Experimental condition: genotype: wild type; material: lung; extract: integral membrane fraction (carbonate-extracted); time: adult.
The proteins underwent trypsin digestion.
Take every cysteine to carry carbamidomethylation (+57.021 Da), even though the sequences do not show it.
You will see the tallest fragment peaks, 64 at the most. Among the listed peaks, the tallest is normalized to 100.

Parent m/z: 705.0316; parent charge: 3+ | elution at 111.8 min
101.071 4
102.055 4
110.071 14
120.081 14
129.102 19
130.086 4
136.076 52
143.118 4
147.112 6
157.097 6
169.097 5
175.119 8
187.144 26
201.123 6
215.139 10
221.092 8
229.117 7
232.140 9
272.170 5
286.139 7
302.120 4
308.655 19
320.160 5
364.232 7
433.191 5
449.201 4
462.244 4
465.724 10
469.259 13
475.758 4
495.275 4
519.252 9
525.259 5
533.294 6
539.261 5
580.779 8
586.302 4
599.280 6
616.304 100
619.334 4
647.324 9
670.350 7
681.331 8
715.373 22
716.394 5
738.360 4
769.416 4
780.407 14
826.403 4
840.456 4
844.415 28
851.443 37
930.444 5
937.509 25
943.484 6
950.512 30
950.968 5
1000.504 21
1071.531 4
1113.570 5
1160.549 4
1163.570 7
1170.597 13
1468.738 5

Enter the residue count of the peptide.
The peptide has 20 residues.

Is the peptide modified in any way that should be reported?
Nope.

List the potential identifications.
LLHMADVAVYGVEVPGTEGR - near certain

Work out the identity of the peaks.
616.304 is y6; 136.076 is immonium Y; 851.443 is b8; 950.512 is b9; 844.415 is y8; 715.373 is y7; 1000.504 is y10; 308.655 is y6++; 129.102 is internal-GV-CO; 110.071 is immonium H; 780.407 is b7; 1170.597 is b11; 519.252 is y5; 232.140 is y2; 681.331 is b6; 175.119 is y1; 221.092 is internal-YG; 1163.570 is y11; 286.139 is internal-ADV; 364.232 is b3; 229.117 is internal-VE; 201.123 is internal-VE-CO; 943.484 is y9; 157.097 is internal-GV; 599.280 is y6-NH3; 1113.570 is b10; 320.160 is internal-VYG; 826.403 is y8-H2O; 475.758 is b9++; 449.201 is internal-YGVE; 102.055 is immonium E; 495.275 is b4

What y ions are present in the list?
y1, y2, y5, y6, y7, y8, y9, y10 and y11.

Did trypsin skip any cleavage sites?
There are none.

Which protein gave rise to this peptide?
Long-chain fatty acid transport protein 4 (Slc27a4, Q91VE0), residues 528 to 547.

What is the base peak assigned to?
The peak at m/z 616.304 comes from y6, that is, the last 6 residues (PGTEGR), charge 1+.